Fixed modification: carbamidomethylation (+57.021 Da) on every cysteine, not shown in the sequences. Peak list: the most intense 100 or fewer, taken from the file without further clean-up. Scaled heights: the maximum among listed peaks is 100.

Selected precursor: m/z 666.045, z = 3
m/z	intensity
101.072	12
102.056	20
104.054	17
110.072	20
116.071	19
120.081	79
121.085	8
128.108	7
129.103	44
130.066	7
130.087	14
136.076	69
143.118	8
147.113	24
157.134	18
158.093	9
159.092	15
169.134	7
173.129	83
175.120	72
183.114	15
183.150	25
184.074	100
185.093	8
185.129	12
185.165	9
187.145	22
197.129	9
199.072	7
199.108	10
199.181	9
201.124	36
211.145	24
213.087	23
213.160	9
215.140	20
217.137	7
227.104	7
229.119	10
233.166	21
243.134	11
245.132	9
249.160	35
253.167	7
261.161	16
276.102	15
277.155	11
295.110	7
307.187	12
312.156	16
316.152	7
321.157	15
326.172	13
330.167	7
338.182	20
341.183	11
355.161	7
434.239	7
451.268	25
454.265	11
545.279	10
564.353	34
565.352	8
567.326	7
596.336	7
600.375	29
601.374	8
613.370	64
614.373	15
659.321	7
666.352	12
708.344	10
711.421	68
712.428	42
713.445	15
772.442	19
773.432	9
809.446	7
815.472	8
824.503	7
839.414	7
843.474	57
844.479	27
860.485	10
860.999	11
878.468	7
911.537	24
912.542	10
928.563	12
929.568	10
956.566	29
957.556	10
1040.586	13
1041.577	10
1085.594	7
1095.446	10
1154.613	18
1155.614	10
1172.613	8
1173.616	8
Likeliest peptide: YILRPEAIESIFLLYR
Assignment confidence: 99%
Could also be: none in contention
Monoisotopic mass: 1995.1193 Da; Cleavages seen: 11 of 15; Protein: alpha-1,2-Mannosidase (gh47-4, Q7S5K7); Protein positions: 510-525; Organism: Neurospora crassa
Peak assignments:
102.056: immonium E
120.081: immonium F
121.085: immonium F isotope
136.076: immonium Y
158.093: y1-NH3
175.120: y1
249.160: a2
277.155: b2
312.156: int(IES-H2O)
321.157: y2-NH3
330.167: int(IES)
338.182: y2
434.239: y3-NH3
451.268: y3
564.353: y4
565.352: y4 isotope
711.421: y5
712.428: y5 isotope
772.442: b6
773.432: b13++
824.503: y6
843.474: b7
844.479: b7 isotope
860.485: y14++
911.537: y7
912.542: y7 isotope
928.563: a8
929.568: a8 isotope
956.566: b8
1040.586: y8
1085.594: b9
1154.613: b10-H2O
1155.614: b10-H2O isotope
1172.613: b10
1173.616: b10 isotope

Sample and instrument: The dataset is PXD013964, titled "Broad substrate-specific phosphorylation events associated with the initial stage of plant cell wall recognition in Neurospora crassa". Sample origin: Neurospora crassa. Proteolysis was carried out with trypsin. Analysis was carried out on Q Exactive.